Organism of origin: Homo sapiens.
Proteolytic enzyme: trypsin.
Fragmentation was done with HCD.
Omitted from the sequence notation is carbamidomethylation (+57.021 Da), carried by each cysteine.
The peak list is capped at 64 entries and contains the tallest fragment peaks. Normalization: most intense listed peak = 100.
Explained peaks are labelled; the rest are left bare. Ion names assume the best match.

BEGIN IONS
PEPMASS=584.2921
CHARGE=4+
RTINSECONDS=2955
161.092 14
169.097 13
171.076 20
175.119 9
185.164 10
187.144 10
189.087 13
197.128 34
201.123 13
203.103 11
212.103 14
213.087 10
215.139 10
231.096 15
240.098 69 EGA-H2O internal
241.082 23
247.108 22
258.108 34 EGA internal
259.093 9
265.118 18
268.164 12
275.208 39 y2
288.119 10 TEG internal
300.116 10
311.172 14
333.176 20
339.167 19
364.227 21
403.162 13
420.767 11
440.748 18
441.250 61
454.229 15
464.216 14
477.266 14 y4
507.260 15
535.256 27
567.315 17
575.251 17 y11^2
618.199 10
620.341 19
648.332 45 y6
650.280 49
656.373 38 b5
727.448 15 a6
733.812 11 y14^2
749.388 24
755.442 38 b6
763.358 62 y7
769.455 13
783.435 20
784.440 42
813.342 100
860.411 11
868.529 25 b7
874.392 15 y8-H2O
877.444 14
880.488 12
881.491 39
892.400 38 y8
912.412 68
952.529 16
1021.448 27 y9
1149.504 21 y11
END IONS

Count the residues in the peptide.
Peptide length = 21 residues.

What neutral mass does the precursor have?
The m/z less the proton mass (1.00728), all multiplied by 4, is 2333.139 Da.

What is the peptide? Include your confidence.
RKLEEVLSTEGAEEN(+0.98)GNSDKK
Assignment confidence: very strong
Other candidates: n/a

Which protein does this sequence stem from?
Protein phosphatase 1G (PPM1G, O15355), residues 520 to 540.

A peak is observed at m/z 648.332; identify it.
The peak at m/z 648.332 belongs to y6, i.e. the last 6 residues (GNSDKK), charge 1+.

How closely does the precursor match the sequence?
Calculated m/z: 584.2909; error: +2.0 ppm.